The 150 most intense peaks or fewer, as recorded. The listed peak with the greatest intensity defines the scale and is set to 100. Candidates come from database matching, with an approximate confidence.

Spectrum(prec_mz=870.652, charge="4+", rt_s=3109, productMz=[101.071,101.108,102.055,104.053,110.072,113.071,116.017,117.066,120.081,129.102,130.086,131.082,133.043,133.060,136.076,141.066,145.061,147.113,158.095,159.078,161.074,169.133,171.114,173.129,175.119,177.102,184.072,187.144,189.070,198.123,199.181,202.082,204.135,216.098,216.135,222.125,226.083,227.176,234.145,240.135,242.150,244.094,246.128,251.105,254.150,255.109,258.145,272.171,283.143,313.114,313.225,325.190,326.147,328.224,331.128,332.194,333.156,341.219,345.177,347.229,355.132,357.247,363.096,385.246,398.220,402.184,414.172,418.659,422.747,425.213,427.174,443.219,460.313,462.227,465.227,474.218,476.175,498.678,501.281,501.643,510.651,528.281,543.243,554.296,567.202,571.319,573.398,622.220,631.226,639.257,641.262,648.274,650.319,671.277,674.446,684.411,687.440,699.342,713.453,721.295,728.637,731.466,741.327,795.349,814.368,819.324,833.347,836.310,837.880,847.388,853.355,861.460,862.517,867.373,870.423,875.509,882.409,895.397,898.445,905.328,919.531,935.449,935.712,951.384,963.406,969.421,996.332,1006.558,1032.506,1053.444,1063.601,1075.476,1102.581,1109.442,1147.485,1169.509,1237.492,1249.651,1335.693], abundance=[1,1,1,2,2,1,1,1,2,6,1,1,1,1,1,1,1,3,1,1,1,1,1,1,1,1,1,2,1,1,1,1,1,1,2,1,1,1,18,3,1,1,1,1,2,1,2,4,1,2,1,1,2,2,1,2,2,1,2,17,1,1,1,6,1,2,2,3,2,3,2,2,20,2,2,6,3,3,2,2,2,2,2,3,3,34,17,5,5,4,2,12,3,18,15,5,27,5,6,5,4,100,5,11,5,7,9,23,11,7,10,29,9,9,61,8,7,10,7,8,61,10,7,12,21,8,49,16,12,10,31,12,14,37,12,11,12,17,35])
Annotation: no assignments
Leading candidate: unknown
Precursor neutral mass: 3478.579 Da

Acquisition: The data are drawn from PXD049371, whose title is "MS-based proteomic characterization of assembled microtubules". Biological source: Bos taurus. The sample: material: purified brain tubulin; treatment: none (purified tubulin). Digested with trypsin. Recorded on Q Exactive HF.